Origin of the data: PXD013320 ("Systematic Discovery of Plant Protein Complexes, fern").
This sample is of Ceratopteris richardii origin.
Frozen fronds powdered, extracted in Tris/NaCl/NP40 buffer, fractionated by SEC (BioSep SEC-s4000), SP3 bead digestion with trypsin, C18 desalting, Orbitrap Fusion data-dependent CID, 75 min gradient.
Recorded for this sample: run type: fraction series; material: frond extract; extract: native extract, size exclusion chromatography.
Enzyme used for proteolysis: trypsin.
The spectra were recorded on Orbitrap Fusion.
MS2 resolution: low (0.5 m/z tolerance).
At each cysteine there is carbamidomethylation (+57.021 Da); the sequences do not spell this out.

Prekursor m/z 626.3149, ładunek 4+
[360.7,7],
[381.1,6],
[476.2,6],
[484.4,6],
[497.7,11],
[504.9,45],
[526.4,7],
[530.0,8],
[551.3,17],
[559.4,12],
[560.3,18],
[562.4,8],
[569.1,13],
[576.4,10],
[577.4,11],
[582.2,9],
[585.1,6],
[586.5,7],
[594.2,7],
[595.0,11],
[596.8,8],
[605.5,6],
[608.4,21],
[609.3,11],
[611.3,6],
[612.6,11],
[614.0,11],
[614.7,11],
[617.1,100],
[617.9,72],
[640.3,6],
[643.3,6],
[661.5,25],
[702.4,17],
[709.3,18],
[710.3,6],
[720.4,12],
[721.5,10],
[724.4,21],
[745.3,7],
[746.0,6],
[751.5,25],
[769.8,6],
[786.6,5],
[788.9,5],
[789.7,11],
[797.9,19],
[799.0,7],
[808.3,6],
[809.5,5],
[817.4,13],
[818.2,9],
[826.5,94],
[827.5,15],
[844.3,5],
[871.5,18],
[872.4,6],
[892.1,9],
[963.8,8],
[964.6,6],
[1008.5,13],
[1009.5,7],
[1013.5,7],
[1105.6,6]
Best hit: HIILVGSMGGTDPNHHLNSFGNGK
Reliability: high
Close rivals: none in contention
Mods: none; Elemental formula: C108H168N34O33S; Intensity explained: 25%; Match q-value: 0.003; Taxon: Ceratopteris richardii; Measured neutral mass: 2501.230 Da
Fragment annotation: b7²⁺ at 360.7, b5 at 576.4, y12²⁺ at 661.5, b7-H2O at 702.4, b7 at 720.4, y22³⁺ at 751.5, y15²⁺ at 797.9, y16²⁺ at 826.5, y17²⁺ at 892.1, y19²⁺ at 963.8, y20²⁺ at 1013.5